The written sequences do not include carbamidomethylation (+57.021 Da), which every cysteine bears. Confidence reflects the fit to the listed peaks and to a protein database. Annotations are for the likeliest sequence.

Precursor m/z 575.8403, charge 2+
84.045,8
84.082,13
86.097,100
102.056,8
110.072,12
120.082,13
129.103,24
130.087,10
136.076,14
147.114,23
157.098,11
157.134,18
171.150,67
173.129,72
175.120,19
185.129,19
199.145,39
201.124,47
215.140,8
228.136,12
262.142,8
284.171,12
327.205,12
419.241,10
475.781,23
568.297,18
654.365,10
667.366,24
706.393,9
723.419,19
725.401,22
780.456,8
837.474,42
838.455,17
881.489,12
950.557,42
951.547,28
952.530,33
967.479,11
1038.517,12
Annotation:
- 175.120: y1
- 568.297: y4
- 667.366: y5
- 780.456: y6
- 837.474: y7
- 419.241: y7++
- 950.557: y8
- 475.781: y8++
- 201.124: b2
- 173.129: a2
- 228.136: int(VQ)
- 84.045: imm. Q-NH3
- 86.097: imm. L/I
- 110.072: imm. H
Likeliest peptide: TVLGLVQQHR
Reliability: high
Precursor mass error: +3.7 ppm
Backbone bonds with an ion: 6 of 9
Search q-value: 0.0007
From protein: 2'-5'-oligoadenylate synthase 3 (OAS3, A0A3Q2HTX9)
Protein positions: 659-668
Species: Equus caballus
Observed mass: 1149.666 Da

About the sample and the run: Organism(s): Equus caballus. Recorded for this sample: material: airway mucus from bronchoalveolar lavage fluid; extract: Alcian Blue precipitated mucus pellet, FASP tryptic digest. The digesting enzyme was trypsin. Instrument: Q Exactive HF; fragmentation: HCD.